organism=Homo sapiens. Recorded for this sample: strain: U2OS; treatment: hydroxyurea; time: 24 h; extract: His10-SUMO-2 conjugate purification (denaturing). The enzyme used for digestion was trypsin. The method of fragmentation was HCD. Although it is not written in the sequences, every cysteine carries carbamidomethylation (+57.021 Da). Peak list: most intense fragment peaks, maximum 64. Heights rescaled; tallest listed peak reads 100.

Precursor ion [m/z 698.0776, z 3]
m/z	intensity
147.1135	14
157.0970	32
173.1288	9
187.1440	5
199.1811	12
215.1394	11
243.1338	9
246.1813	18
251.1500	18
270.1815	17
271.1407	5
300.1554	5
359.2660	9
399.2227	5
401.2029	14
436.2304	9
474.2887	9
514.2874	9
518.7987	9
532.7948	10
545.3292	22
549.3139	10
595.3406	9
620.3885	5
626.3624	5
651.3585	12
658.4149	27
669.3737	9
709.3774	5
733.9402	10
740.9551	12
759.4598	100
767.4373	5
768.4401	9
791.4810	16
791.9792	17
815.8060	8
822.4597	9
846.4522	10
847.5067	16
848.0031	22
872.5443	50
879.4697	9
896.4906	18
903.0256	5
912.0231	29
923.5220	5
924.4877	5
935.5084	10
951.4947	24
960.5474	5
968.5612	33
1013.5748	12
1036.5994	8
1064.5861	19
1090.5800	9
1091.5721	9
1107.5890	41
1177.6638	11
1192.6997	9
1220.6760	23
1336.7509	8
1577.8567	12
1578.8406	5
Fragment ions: 147.1135 (y1 +K) | 246.1813 (y2 +V) | 359.2660 (y3 +I) | 474.2887 (y4 +D) | 545.3292 (y5 +A) | 658.4149 (y6 +L) | 759.4598 (y7 +T) | 872.5443 (y8 +I) | 733.9402 (y14²⁺) | 847.5067 (y16²⁺ +NL) | 912.0231 (y17²⁺ +E) | 968.5612 (y18²⁺ +L) | 157.0970 (b1 +[Carbamyl]-I) | 270.1815 (b2 +L) | 399.2227 (b3 +E) | 896.4906 (b8) | 1107.5890 (b10 +PN) | 1220.6760 (b11 +I) | 903.0256 (y17-H2O²⁺) | 879.4697 (b8-NH3) | 187.1440 (int(IT-CO)) | 215.1394 (int(IT)) | 243.1338 (int(LE)) | 300.1554 (int(LAD)) | 401.2029 (int(TLAD)) | 848.0031 (y16²⁺ iso1)
Potential peptides:
1. [Carbamyl]-ILENLRGGPNIITLADIVK (firm)
Formula: C93H162N26O28; Theoretical neutral mass: 2091.2052 Da; Precursor mass error: +2.8 ppm; Residues the ladder does not order: N4-L5, R6-G8, P9-N10